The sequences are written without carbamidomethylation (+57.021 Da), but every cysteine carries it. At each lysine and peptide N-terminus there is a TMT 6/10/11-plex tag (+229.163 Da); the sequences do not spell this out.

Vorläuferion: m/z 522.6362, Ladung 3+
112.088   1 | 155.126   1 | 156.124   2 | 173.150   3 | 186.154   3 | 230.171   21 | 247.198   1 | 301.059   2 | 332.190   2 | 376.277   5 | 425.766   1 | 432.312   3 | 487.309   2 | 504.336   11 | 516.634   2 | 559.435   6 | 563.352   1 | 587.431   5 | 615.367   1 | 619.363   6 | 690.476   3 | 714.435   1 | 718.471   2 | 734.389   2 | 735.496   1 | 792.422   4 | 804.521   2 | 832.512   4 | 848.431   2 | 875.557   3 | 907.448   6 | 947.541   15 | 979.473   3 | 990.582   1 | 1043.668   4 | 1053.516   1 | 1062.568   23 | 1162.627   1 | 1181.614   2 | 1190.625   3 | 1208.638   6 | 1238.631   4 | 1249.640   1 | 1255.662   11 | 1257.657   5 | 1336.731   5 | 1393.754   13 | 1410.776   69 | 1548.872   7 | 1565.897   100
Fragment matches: 376.28 [y1], 504.34 [y2], 619.36 [y3], 734.39 [y4], 848.43 [y5], 979.47 [y6], 587.43 [b1], 718.47 [b2], 832.51 [b3], 947.54 [b4], 1062.57 [b5], 1190.63 [b6], 487.31 [y2-17], 559.44 [a1], 690.48 [a2], 804.52 [a3], 1162.63 [a6], 516.63 [p-18^3+], 1565.90 [p], 230.17 [cleaved tag]
Shortlist:
1. KMNDDQK: confident, 99%
Modifications: only the fixed ones; Formula: C58[13C]12H119N14[15N]3O20S; Calculated mass: 1564.8852 Da; Precursor error: +1.0 ppm; Matched intensity: 57%; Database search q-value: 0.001; Protein match: ABC-type transporter, periplasmic component: PAAT family (H16_A0472, Q0KEE9); Measured neutral mass: 1564.887 Da

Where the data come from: Taxonomy: Cupriavidus necator H16. Experimental condition: strain: H16; material: cells. Enzyme: trypsin. Acquisition instrument: Q Exactive. The peak lists were processed by MaxQuant, which moves fragments of known charge to their 1+ m/z.